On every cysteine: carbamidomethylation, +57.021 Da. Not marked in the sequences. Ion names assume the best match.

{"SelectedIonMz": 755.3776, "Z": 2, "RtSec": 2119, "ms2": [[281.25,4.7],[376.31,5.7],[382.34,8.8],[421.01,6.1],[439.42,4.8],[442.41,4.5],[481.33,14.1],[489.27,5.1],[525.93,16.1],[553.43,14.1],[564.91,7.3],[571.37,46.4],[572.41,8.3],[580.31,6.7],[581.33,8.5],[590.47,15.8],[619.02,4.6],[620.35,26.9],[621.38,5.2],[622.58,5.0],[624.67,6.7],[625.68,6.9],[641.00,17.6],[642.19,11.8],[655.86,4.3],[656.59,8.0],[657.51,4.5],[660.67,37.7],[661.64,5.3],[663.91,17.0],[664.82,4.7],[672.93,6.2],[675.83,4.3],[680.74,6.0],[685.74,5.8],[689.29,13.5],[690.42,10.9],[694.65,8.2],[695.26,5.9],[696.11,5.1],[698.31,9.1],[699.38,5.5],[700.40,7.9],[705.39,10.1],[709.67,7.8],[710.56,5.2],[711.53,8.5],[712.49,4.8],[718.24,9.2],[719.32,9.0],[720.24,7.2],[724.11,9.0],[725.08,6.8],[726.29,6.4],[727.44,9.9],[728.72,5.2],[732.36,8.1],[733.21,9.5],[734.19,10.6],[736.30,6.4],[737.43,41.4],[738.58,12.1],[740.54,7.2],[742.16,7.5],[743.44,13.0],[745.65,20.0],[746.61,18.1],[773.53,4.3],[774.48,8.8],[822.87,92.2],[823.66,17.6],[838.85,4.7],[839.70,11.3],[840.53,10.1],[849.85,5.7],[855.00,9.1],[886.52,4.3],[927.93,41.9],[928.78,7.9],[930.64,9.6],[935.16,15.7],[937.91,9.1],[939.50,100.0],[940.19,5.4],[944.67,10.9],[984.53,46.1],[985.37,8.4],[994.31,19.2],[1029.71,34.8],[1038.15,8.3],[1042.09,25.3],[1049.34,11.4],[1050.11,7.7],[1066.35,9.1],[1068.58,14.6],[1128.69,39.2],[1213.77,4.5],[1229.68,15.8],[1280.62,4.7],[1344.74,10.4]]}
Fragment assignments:
281.25	y2+ +DF
382.34	y3+ +T
481.33	y4+ +V
580.31	y5+ +V
727.44	y6+ +F
939.50	y8+ +PD
1068.58	y9+ +E
442.41	b5+
571.37	b6+ +E
930.64	b9+ +PDF
1029.71	b10+ +V
1128.69	b11+ +V
1229.68	b12+ +T
1344.74	b13+ +D
553.43	b6-H2O+
572.41	b6+ 13C
Top candidate: VASLAEPDFVVTDF [secure]
Elemental formula: C70H104N14O23; Mass error: +0.5 ppm; Intensity explained: 26%; Backbone bonds with an ion: 8 of 13; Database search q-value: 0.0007; From protein: Ubiquitin-like modifier-activating enzyme 1 (UBA1, P22314); Location: 307-320; Precursor neutral mass: 1508.741 Da; Order not fixed by the main ion series: V1-A5, P7-D8

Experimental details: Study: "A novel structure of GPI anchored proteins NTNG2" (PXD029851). Organism of origin: Homo sapiens. Recorded for this sample: strain: Expi293F; material: purified protein from PI-PLC-released cell supernatant; genotype: transient expression of HA-NTNG2; extract: HA affinity purification, in-gel chymotrypsin digest. Proteins were cut into peptides with chymotrypsin. The instrument was LTQ Orbitrap Velos. Low-resolution MS/MS; allow 0.5 m/z on fragment masses.